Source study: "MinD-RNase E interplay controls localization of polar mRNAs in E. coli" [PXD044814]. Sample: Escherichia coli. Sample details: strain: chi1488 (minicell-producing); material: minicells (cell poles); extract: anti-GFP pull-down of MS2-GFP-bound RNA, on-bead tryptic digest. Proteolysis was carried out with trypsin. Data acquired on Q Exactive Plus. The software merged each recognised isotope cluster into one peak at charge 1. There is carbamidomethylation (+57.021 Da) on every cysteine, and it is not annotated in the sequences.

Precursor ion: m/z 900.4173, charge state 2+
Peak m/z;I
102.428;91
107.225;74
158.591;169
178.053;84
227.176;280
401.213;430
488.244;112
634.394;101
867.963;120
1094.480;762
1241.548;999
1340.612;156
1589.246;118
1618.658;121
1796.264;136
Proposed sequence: TEGATVFGYQVMDPER [fairly confident]
Monoisotopic mass: 1798.8196 Da
Mass error: +0.2 ppm
Backbone bonds with an ion: 4 of 15
Ion assignments:
  401.213 y3
  1094.480 y9
  1241.548 y10
  1340.612 y11